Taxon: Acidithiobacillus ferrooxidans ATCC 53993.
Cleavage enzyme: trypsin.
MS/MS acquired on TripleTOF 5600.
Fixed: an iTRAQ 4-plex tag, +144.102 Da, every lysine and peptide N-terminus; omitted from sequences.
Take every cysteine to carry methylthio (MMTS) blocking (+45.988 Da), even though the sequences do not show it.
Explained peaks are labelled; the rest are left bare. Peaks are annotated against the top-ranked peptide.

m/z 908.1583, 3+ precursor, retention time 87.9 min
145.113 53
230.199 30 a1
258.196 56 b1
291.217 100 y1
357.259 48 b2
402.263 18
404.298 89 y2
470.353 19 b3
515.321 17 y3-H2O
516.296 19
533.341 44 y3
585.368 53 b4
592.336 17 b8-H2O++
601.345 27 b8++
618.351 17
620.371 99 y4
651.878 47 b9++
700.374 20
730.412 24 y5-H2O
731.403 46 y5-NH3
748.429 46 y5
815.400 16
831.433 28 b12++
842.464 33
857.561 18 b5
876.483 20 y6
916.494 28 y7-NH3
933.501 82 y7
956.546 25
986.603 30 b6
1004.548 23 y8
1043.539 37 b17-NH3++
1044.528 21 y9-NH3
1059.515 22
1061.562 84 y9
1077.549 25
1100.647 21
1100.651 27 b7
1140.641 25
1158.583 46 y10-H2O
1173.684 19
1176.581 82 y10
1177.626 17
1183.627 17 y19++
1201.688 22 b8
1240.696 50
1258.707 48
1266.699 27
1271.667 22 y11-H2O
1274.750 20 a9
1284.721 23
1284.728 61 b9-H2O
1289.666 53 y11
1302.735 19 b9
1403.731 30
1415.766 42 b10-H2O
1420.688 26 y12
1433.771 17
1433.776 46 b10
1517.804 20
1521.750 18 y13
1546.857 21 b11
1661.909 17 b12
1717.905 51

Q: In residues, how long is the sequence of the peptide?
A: It has 21 residues.

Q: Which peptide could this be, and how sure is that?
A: IVIDKENTTMIDGAGQQSEIK
Confidence in the match: 0.99